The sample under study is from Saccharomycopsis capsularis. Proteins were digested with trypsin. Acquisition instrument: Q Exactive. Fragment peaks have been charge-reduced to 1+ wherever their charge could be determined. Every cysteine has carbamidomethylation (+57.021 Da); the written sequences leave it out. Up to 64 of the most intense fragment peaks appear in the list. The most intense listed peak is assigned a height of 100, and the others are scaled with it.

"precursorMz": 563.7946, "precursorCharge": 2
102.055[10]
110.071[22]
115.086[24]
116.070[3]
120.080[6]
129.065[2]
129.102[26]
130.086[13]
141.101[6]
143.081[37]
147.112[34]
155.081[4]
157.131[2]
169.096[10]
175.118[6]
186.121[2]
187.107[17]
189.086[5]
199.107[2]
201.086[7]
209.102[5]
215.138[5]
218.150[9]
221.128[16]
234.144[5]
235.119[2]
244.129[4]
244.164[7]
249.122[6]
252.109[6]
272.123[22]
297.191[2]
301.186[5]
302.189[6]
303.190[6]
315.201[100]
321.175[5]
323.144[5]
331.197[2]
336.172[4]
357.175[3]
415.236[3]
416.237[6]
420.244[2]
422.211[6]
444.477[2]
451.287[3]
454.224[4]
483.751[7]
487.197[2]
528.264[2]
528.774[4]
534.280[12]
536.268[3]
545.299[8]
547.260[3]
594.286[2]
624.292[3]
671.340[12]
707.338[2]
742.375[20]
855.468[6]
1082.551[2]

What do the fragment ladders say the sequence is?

Neutral precursor mass: 1125.575 Da, from m/z 563.7946 at charge 2+.

y series from the C-terminal end, starting value H2O + H+ (19.018):
y1 147.112: +128.094 = K
y2 234.144: +87.032 = S
y3 321.175: +87.031 = S
y4 420.244: +99.069 = V
y5 534.280: +114.036 = N
y6 671.340: +137.060 = H
y7 742.375: +71.035 = A
y8 855.468: +113.093 = L/I
MH+ exceeds the last y ion by 271.11, corresponding to a mass that would fit D + R

Starting from a proton (1.007), the b series reads from the N-terminus:
b2 143.081: +142.074 = a mass that would fit A + A
b3 272.123: +129.042 = E
b 707.338: +435.215 = a gap of unknown composition

Partial sequence: <gap 142.074>ELAHNVSSK. L stands for leucine or isoleucine, which have the same mass.

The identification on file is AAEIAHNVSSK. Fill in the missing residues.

Gap 142.074 -> AA (142.074)
Total: 1125.578 Da calculated, 1125.575 Da from the precursor.

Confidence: 0.99
Annotated peaks:
147.112  y1
234.144  y2
321.175  y3
420.244  y4
534.280  y5
671.340  y6
336.172  y6^2+
742.375  y7
855.468  y8
143.081  b2
272.123  b3
707.338  b7
129.102  y1-H2O
130.086  y1-NH3
483.751  y9-H2O^2+
115.086  a2
244.129  a3
169.096  internal-VS-H2O
187.107  internal-VS
201.086  internal-AE
209.102  internal-AH
252.109  internal-HN
323.144  internal-AHN
422.211  internal-AHNV
102.055  immonium E
110.071  immonium H